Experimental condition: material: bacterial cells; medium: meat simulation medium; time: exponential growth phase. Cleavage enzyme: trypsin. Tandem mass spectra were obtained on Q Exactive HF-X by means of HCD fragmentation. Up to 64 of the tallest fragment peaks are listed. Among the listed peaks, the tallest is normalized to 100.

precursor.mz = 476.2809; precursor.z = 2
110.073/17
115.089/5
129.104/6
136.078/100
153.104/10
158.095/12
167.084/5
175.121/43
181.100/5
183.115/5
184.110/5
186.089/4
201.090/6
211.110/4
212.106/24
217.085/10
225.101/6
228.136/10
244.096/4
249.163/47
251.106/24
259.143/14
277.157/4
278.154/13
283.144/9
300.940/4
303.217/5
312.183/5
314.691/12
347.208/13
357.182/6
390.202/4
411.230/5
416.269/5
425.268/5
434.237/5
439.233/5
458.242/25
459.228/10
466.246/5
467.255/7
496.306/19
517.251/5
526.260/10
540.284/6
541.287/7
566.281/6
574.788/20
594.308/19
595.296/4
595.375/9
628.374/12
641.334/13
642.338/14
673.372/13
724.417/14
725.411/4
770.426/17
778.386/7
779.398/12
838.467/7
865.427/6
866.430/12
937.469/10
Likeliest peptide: LNEVAIHR
Conf.: probable, 90%
Modified residues: none
Molecular formula: C41H70N14O12
Precursor error: +18.4 ppm
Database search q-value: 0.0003
From protein: Aldo/keto reductase (KIJ07_03315, A0ABS7V260)
Location: 265-272
Organism: Leuconostoc gelidum
Observed mass: 950.547 Da
Order taken from the database: none
Matched peaks: {"immonium H": 110.073, "y1-NH3": 158.095, "y1": 175.121, "b2-NH3": 211.110, "b2": 228.136, "y2": 312.183, "b3": 357.182, "y3": 425.268, "y4": 496.306, "y5": 595.375, "y6": 724.417, "y7": 838.467}